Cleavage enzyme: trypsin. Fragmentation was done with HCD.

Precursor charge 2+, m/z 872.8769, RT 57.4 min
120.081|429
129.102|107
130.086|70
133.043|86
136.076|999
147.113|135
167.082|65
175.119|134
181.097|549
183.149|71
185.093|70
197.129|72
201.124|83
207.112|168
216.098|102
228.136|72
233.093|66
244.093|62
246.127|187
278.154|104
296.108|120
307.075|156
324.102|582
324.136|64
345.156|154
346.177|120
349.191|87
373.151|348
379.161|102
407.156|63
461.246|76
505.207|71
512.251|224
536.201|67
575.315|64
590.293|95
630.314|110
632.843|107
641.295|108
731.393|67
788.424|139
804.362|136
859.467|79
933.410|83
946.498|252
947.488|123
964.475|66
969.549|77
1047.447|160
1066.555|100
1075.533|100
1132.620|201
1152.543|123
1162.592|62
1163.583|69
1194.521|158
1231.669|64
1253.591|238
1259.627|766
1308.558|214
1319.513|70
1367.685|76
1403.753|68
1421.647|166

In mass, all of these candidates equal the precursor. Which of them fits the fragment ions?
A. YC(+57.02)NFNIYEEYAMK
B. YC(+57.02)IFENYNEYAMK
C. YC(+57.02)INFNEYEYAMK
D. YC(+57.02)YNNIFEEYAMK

YC(+57.02)INFNEYEYAMK, listed as C. Per candidate, the matched b and y ions number 8 for A, 8 for B, 12 for C and 7 for D.

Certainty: 99%
Labelled peaks: 147.113 y1, 278.154 y2, 349.191 y3, 512.251 y4, 641.295 y5, 804.362 y6, 933.410 y7, 1047.447 y8, 1194.521 y9, 1308.558 y10, 1421.647 y11, 324.102 b2, 129.102 y1-H2O, 130.086 y1-NH3, 296.108 a2, 407.156 int(NEY), 505.207 int(NFNE), 536.201 int(NEYE), 120.081 immonium F, 133.043 immonium C(cam), 136.076 immonium Y